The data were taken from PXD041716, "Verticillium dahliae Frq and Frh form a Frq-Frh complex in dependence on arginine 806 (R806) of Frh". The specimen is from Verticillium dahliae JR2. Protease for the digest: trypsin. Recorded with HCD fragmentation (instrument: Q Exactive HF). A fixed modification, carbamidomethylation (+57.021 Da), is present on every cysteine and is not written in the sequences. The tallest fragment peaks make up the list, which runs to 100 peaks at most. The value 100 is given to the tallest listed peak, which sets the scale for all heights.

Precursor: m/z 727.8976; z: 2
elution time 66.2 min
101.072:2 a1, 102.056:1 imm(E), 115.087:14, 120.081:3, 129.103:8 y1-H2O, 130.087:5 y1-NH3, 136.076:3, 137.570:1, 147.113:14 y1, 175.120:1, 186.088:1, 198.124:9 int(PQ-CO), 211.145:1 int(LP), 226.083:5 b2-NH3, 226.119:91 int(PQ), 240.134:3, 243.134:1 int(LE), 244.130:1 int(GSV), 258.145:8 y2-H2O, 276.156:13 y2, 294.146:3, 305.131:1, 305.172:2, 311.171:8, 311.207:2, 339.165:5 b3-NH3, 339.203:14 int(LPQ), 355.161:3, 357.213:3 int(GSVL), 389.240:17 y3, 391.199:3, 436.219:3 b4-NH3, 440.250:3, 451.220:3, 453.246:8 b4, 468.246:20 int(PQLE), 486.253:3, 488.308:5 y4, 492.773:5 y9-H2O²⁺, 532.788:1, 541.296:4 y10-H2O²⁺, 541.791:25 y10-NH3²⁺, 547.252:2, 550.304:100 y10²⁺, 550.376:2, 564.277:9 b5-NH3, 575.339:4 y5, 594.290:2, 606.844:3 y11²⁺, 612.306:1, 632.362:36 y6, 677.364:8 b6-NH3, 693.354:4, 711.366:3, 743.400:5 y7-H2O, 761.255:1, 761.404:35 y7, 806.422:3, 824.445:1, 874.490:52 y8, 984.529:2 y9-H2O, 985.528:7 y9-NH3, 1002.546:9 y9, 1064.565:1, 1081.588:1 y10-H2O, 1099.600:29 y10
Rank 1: QNLPQLEGSVLEK (prob. 99%)
Mods: none
Elemental formula: C63H107N17O22
Calculated monoisotopic mass: 1453.7777 Da
Error: +2.1 ppm
Cleavages seen: 11 of 12
Protein's organism: Verticillium dahliae
Observed mass: 1453.781 Da
Residues whose order the peaks leave open: Q1-N2